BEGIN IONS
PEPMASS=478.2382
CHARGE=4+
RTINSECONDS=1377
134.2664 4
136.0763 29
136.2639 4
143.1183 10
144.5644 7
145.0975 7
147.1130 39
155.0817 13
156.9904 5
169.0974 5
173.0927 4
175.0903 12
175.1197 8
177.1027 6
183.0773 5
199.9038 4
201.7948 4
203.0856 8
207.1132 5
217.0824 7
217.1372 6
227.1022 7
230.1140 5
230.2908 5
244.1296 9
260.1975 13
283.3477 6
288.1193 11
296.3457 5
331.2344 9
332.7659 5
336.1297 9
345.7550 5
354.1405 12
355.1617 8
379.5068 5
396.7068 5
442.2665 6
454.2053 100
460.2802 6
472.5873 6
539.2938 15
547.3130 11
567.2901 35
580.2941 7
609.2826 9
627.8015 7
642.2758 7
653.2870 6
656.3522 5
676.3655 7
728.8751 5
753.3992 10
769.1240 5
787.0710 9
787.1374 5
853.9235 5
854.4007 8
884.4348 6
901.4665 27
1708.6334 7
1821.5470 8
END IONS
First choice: EADRLASEHPEQSEAIK 0.90
Modified residues: none
Calculated monoisotopic mass: 1908.9177 Da
Error: +3.1 ppm
Explained intensity: 54%
Cleavages seen: 7 of 16
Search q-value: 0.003
Observed mass: 1908.924 Da
Peak annotations:
mz,ion
147.1130,y1
260.1975,y2
331.2344,y3
460.2802,y4
547.3130,y5
901.4665,y8
627.8015,y11++
442.2665,y4-H2O
884.4348,y8-NH3
183.0773,b2-H2O
454.2053,b4-H2O
567.2901,b5-H2O
854.4007,b8-H2O
609.2826,b11-H2O++
173.0927,a2
288.1193,a3
217.0824,internal SE
227.1022,internal PE
336.1297,internal SEH-H2O
354.1405,internal SEH
355.1617,internal PEQ
642.2758,internal PEQSEA

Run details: The sample under study is from Dicentrarchus labrax. Experimental condition: material: liver; time: 85 days of feeding. Cleavage enzyme: trypsin. Which instrument? Q Exactive.